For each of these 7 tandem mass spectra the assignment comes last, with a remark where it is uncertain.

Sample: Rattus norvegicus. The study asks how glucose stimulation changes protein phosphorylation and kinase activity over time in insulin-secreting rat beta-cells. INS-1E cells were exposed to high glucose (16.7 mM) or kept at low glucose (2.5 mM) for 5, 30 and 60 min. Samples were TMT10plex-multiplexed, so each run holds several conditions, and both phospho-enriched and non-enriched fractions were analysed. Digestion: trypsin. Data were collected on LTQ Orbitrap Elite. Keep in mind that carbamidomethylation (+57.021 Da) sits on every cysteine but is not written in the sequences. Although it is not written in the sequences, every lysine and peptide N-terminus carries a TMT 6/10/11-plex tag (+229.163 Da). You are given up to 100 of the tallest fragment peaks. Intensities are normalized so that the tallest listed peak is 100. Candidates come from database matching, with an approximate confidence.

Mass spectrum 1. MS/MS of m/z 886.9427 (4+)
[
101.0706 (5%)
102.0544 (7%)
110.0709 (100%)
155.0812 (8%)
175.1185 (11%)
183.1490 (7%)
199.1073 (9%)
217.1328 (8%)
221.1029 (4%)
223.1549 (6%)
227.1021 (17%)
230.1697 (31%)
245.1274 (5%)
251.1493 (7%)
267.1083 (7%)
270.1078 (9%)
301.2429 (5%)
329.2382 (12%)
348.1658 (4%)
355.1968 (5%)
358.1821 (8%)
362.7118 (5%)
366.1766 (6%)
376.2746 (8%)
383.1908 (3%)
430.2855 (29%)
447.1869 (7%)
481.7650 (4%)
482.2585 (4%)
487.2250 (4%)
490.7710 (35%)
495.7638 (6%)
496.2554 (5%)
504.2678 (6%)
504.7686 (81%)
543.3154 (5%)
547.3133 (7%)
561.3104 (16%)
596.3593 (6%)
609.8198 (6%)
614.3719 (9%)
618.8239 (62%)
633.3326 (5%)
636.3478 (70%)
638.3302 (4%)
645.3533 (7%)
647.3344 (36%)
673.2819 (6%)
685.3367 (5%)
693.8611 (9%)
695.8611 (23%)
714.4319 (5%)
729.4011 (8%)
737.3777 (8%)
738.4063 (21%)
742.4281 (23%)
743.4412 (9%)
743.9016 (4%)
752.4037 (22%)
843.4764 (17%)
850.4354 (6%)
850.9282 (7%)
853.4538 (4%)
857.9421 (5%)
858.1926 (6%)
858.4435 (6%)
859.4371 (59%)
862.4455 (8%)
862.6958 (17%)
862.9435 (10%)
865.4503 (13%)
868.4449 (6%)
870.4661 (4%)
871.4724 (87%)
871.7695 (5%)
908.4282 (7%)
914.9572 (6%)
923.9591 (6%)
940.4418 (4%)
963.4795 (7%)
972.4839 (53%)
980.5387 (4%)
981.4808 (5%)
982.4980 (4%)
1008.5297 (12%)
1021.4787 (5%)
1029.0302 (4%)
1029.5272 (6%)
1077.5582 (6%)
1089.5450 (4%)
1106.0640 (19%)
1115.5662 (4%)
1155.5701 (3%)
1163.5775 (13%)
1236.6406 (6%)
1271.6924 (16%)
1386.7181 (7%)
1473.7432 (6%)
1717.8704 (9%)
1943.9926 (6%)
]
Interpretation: VTPSQEHLDGPLPEPFS[Phospho]N[Deamidated]GEIQKENSR
How sure: probable
Peak identities:
  101.0706 imm(Q)
  102.0544 imm(E)
  110.0709 imm(H)
  155.0812 internal GP
  175.1185 y1
  199.1073 internal TP
  223.1549 internal HL-CO
  227.1021 internal PE
  230.1697 whole tag
  245.1274 y2-NH3
  251.1493 internal HL
  267.1083 internal EH
  270.1078 internal DGP
  301.2429 a1
  329.2382 b1
  358.1821 y3-H2O
  366.1766 internal HLD
  383.1908 internal LDGP
  430.2855 b2
  487.2250 y4-H2O
  495.7638 b7-H2O^2+
  496.2554 b7-NH3^2+
  504.7686 b7^2+
  543.3154 y7-H2O^2+
  561.3104 b8^2+
  596.3593 b4-H2O
  609.8198 b9-H2O^2+
  614.3719 b4
  618.8239 b9^2+
  636.3478 y9-H2O^2+
  638.3302 b10-H2O^2+
  645.3533 y9^2+
  647.3344 b10^2+
  693.8611 y10-H2O^2+
  695.8611 b11^2+
  714.4319 a5
  737.3777 y11-H3PO4^2+
  742.4281 b5
  752.4037 b12^2+
  843.4764 a6
  853.4538 b6-H2O
  859.4371 y13-H3PO4^2+
  862.4455 precursor-H3PO4^4+
  862.6958 precursor-H3PO4^4+ M+1
  862.9435 precursor-H3PO4^4+ M+2
  865.4503 b14^2+
  871.4724 b6
  908.4282 y13^2+
  923.9591 y14-H3PO4^2+
  972.4839 y15-H3PO4^2+
  980.5387 a7
  1008.5297 b7
  1021.4787 y15^2+
  1029.0302 y16-H3PO4^2+
  1029.5272 y16-H3PO4^2+ M+1
  1077.5582 y17-H3PO4^2+
  1106.0640 y18-H3PO4^2+
  1163.5775 y19-H3PO4^2+
  1236.6406 b9
  1271.6924 y9-H2O
  1386.7181 y10-H2O
  1473.7432 y11-H3PO4
  1717.8704 y13-H3PO4

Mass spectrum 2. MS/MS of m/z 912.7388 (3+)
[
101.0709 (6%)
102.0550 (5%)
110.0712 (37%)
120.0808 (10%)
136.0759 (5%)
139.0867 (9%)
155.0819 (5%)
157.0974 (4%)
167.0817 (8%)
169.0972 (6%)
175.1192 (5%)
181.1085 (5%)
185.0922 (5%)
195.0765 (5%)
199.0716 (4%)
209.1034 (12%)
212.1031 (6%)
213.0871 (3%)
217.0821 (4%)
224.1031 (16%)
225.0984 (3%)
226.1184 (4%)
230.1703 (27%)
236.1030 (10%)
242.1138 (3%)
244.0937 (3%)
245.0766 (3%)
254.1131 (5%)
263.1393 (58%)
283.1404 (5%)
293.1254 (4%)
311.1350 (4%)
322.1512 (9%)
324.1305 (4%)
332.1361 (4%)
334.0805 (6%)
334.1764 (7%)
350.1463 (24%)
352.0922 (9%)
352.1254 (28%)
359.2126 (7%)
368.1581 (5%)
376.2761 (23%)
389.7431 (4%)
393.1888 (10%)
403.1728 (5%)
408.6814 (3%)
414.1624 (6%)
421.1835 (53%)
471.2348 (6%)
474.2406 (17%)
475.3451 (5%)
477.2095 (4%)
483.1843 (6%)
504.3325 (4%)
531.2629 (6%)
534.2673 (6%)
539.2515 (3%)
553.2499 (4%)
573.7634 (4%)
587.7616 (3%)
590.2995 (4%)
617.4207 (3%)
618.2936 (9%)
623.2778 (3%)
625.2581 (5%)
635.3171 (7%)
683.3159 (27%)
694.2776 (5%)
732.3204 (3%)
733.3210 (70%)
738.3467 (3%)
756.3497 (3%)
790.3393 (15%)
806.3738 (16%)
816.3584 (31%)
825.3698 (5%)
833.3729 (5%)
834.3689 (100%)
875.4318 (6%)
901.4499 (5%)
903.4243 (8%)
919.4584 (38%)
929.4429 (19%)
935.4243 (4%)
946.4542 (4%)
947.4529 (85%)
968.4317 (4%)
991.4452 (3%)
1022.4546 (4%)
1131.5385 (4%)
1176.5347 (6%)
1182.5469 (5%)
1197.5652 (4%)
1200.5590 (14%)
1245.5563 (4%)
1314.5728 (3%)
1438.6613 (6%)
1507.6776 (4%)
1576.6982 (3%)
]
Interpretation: EN[Deamidated]GSDTLPS[Phospho]SPGSGDQTLPDHAPF
How sure: favoured
Peak identities:
  101.0709 imm(Q)
  102.0550 imm(E)
  110.0712 imm(H)
  120.0808 imm(F)
  155.0819 internal PG
  157.0974 internal SP-CO
  167.0817 internal SP-H2O
  169.0972 internal AP
  181.1085 internal HA-CO
  185.0922 internal SP
  199.0716 internal DT-H2O
  209.1034 internal HA
  213.0871 internal PD
  217.0821 internal DT
  224.1031 internal SPG-H2O
  230.1703 whole tag
  242.1138 internal SPG
  244.0937 internal DQ
  263.1393 y2
  324.1305 internal DHA
  334.0805 internal PS[Phospho]S-H2O
  334.1764 y3
  350.1463 internal PDH
  352.0922 internal PS[Phospho]S
  359.2126 b1
  414.1624 internal PGSGD
  421.1835 internal PDHA
  471.2348 y4
  474.2406 b2
  531.2629 b3
  590.2995 a4
  618.2936 b4
  683.3159 y6
  733.3210 b5
  806.3738 a6
  816.3584 b6-H2O
  834.3689 b6
  919.4584 a7
  929.4429 b7-H2O
  947.4529 b7
  1197.5652 y11
  1200.5590 b10-H3PO4
  1438.6613 y14
  1507.6776 y15-H2O

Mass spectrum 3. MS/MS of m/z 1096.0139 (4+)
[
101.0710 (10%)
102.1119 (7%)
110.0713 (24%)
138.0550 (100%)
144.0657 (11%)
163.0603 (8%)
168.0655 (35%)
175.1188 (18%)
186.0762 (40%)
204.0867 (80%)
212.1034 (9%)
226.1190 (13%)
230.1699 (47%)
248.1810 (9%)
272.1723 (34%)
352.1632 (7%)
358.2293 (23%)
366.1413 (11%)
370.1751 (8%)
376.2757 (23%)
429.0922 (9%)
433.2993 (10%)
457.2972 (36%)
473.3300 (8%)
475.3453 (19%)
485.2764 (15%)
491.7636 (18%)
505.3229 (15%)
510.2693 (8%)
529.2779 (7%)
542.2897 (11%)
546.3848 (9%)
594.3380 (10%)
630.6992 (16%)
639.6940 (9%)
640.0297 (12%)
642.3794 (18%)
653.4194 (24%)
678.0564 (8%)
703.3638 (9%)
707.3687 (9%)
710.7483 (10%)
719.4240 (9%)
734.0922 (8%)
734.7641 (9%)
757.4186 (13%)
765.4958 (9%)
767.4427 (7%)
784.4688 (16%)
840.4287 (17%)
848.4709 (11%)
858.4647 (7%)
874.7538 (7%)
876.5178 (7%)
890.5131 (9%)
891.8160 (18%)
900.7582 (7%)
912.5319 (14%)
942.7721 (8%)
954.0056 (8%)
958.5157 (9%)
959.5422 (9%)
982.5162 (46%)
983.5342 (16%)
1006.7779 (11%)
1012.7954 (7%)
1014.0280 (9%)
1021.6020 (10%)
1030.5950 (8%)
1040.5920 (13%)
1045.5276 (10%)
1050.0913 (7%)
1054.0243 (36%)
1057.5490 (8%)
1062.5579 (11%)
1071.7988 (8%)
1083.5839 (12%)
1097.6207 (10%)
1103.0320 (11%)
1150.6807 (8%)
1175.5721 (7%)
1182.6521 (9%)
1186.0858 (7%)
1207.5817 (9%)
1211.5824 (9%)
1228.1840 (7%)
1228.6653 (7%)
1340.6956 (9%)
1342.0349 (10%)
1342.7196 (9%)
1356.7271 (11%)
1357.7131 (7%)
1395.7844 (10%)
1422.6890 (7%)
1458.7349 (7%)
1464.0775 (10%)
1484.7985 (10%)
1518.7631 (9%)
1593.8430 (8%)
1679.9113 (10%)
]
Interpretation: QVPVMQGAGMQGASM[Oxidation]QGGSQPGGFS[Phospho]PGQSQVTPQDHEK selected as M+1
How sure: favoured
Peak identities:
  101.0710 imm(Q)
  110.0713 imm(H)
  212.1034 internal PGG
  230.1699 whole tag
  358.2293 b1
  370.1751 internal GSQP
  376.2757 y1
  457.2972 b2
  491.7636 y6^2+
  505.3229 y2
  542.2897 y7^2+
  642.3794 y3
  653.4194 b4
  757.4186 y4
  767.4427 b5-NH3
  784.4688 b5
  840.4287 y13^2+
  912.5319 b6
  982.5162 y6
  1040.5920 b8
  1054.0243 y18-H3PO4^2+
  1083.5839 y7
  1097.6207 b9
  1103.0320 y18^2+
  1182.6521 y8
  1228.6653 b10
  1356.7271 b11

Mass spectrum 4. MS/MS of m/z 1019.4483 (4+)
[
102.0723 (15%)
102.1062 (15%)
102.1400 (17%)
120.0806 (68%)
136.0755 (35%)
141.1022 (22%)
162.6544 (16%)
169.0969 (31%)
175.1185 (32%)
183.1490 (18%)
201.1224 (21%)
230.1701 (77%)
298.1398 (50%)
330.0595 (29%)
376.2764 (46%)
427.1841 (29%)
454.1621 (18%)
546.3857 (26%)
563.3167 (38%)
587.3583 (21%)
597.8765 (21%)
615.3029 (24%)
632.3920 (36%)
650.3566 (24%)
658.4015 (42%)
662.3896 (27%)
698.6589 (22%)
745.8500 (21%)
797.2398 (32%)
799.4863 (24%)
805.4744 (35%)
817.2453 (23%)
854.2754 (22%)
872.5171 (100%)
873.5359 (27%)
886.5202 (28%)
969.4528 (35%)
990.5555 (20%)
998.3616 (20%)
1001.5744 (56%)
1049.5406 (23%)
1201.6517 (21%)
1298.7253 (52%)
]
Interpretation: LISDFEDT[Phospho]DGEGGAYT[Phospho]DNELDEPAEEPLVSSITR selected as M+1
How sure: uncertain
Alternative assignments: LISDFEDT[Phospho]DGEGGAY[Phospho]TDNELDEPAEEPLVSSITR selected as M+1 (outside chance); LISDFEDTDGEGGAY[Phospho]T[Phospho]DNELDEPAEEPLVSSITR selected as M+1 (outside chance)
Localization is not certain.
Peak identities under the best match:
  120.0806 imm(F)
  136.0755 imm(Y)
  175.1185 y1
  230.1701 whole tag
  298.1398 internal EPA
  427.1841 internal EPAE
  563.3167 y5
  658.4015 b4
  662.3896 y6
  805.4744 b5
  872.5171 y8
  1001.5744 y9
  1049.5406 b7
  1201.6517 y11
  1298.7253 y12

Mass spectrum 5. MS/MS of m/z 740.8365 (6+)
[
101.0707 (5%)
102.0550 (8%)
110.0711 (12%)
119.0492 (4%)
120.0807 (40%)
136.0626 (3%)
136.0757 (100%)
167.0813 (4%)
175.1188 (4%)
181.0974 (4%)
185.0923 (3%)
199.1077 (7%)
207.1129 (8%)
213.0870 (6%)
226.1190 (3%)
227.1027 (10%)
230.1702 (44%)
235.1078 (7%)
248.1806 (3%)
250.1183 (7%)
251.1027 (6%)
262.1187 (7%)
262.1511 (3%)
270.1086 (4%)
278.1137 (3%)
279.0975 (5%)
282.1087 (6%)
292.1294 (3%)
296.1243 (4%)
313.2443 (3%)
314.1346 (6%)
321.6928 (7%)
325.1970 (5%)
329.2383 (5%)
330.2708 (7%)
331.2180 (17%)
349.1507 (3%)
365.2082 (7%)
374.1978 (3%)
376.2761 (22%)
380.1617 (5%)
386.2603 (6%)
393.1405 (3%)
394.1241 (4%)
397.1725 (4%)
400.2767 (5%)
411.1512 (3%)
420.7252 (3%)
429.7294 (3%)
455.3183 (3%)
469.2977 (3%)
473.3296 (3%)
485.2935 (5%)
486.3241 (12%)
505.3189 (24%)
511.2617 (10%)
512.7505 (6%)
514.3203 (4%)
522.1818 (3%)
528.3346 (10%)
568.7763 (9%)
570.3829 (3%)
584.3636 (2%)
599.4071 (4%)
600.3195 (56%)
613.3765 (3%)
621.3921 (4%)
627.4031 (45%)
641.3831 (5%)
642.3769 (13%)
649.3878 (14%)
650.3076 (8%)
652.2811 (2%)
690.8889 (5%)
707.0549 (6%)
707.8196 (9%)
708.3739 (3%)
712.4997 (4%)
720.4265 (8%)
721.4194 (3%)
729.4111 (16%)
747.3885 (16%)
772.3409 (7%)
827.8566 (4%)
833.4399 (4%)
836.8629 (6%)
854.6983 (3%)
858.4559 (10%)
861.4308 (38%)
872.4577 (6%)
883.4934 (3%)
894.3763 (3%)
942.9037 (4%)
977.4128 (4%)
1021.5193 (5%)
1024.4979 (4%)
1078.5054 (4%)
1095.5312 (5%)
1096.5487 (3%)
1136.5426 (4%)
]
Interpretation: TPGDFNYAYQKPESTTES[Phospho]PDEEDYDYESHEK selected as M+1
How sure: probable
Peak identities:
  101.0707 imm(Q)
  102.0550 imm(E)
  110.0711 imm(H)
  120.0807 imm(F)
  136.0757 imm(Y)
  185.0923 internal PD-CO
  199.1077 internal PE-CO
  207.1129 internal YA-CO
  213.0870 internal PD
  227.1027 internal PE
  230.1702 whole tag
  235.1078 internal YA
  250.1183 internal NY-CO
  251.1027 internal DY-CO
  262.1187 internal FN
  270.1086 internal PGD
  278.1137 internal NY
  279.0975 internal DY
  292.1294 internal YQ
  296.1243 internal PES-H2O
  314.1346 internal PES
  321.6928 y3^2+
  331.2180 b1
  349.1507 internal NYA
  365.2082 y4^2+
  376.2761 y1
  394.1241 internal DYD
  400.2767 a2
  420.7252 y5-H2O^2+
  429.7294 y5^2+
  455.3183 internal KP
  485.2935 b3
  486.3241 internal QK
  505.3189 y2
  511.2617 y6^2+
  568.7763 y7^2+
  584.3636 internal KPE
  600.3195 b4
  642.3769 y3
  649.3878 internal YQK
  650.3076 y8^2+
  707.8196 y9^2+
  720.4265 internal AYQK
  729.4111 y4
  747.3885 b5
  772.3409 y10^2+
  827.8566 y11-H2O^2+
  833.4399 a6
  836.8629 y11^2+
  858.4559 y5
  861.4308 b6
  872.4577 b11^2+
  894.3763 y12^2+
  942.9037 y13^2+
  977.4128 y14-H3PO4^2+
  1021.5193 y6
  1024.4979 b7
  1078.5054 b8-NH3
  1095.5312 b8
  1136.5426 y7

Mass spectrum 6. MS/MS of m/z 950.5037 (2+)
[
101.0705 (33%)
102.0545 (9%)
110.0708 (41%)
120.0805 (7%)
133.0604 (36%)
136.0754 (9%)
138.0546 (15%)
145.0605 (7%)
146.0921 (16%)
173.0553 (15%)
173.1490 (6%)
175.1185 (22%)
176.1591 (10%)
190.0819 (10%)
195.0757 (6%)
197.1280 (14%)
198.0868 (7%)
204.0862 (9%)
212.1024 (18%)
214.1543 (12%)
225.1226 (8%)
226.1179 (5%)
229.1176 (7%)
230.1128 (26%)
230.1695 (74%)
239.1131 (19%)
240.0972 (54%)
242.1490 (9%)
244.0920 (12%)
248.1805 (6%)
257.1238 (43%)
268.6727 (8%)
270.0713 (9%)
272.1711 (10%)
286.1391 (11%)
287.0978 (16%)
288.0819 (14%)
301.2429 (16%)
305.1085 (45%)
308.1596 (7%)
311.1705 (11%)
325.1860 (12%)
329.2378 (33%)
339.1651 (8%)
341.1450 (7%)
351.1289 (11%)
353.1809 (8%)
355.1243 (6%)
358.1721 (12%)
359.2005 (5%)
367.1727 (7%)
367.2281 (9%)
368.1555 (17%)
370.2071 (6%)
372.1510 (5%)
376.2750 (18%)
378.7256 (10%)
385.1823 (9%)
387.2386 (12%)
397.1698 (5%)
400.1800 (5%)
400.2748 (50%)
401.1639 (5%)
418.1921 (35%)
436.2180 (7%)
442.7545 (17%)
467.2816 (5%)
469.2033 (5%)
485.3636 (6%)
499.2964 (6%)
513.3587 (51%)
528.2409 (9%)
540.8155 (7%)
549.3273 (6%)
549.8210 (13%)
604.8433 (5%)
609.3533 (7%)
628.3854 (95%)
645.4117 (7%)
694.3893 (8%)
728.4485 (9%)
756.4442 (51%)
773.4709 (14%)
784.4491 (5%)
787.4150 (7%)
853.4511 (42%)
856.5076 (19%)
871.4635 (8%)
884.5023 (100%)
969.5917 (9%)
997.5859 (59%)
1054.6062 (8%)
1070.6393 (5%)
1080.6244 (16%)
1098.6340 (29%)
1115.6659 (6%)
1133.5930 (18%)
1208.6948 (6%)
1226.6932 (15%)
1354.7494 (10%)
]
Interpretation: VAIDQQLTQQQLN[Deamidated]GN
How sure: probable
Peak identities:
  101.0705 imm(Q)
  133.0604 y1
  173.0553 y2-NH3
  190.0819 y2
  212.1024 internal TQ-H2O
  214.1543 internal QL-CO
  229.1176 internal ID
  230.1128 internal TQ
  230.1695 whole tag
  242.1490 internal QL
  244.0920 internal DQ
  257.1238 internal QQ
  286.1391 internal LN[Deamidated]G
  287.0978 y3-H2O
  288.0819 y3-NH3
  301.2429 a1
  305.1085 y3
  329.2378 b1
  358.1721 internal TQQ
  370.2071 internal QQL
  372.1510 internal DQQ
  385.1823 internal QQQ
  400.1800 y4-H2O
  400.2748 b2
  401.1639 y4-NH3
  418.1921 y4
  485.3636 a3
  513.3587 b3
  628.3854 b4
  728.4485 a5
  756.4442 b5
  856.5076 a6
  884.5023 b6
  969.5917 a7
  997.5859 b7
  1070.6393 a8
  1080.6244 b8-H2O
  1098.6340 b8
  1226.6932 b9
  1354.7494 b10

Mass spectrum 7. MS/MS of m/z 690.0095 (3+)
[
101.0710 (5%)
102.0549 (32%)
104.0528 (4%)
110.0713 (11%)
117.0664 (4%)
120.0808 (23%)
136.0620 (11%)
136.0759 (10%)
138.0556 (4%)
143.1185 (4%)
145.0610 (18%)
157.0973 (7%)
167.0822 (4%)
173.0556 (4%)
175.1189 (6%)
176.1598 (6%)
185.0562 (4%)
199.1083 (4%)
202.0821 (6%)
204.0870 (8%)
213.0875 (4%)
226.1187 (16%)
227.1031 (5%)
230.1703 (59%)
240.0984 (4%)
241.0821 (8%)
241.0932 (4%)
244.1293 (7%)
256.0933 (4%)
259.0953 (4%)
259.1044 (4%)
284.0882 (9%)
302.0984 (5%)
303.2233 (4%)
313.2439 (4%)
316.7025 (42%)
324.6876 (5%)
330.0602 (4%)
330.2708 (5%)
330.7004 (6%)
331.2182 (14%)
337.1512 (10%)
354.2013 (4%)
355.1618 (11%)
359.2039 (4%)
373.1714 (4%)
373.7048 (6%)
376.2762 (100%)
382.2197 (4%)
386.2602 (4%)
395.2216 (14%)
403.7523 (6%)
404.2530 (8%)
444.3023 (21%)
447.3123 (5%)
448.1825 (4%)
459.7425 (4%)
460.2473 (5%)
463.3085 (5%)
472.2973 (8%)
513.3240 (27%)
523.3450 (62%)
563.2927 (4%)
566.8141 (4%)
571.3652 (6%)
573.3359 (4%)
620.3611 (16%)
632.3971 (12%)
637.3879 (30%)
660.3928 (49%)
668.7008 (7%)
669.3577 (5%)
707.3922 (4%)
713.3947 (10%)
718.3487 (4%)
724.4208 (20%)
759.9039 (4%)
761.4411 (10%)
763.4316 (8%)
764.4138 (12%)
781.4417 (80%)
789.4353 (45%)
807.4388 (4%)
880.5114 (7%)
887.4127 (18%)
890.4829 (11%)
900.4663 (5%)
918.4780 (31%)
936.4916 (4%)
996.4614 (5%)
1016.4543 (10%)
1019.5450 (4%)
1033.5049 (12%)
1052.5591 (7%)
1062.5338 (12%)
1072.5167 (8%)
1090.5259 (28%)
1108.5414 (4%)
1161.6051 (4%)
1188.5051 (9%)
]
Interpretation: TLS[Phospho]FEEN[Deamidated]GVGSNFK
How sure: probable
Peak identities:
  102.0549 imm(E)
  117.0664 internal GS-CO
  120.0808 imm(F)
  145.0610 internal GS
  157.0973 internal GV
  173.0556 internal N[Deamidated]G
  202.0821 internal SN
  226.1187 internal VGS-H2O
  230.1703 whole tag
  241.0821 internal EE-H2O
  241.0932 internal GSN-H2O
  244.1293 internal VGS
  259.0953 internal EE
  259.1044 internal GSN
  284.0882 internal EN[Deamidated]G-H2O
  302.0984 internal EN[Deamidated]G
  303.2233 a1
  331.2182 b1
  354.2013 y4-NH3^2+
  376.2762 y1
  382.2197 y5-H2O^2+
  444.3023 b2
  513.3240 b3-H3PO4
  523.3450 y2
  620.3611 y3-NH3
  637.3879 y3
  660.3928 b4-H3PO4
  707.3922 y4-NH3
  724.4208 y4
  763.4316 y5-H2O
  764.4138 y5-NH3
  781.4417 y5
  789.4353 b5-H3PO4
  880.5114 y6
  887.4127 b5
  918.4780 b6-H3PO4
  1016.4543 b6
  1033.5049 b7-H3PO4
  1052.5591 y8
  1090.5259 b8-H3PO4
  1188.5051 b8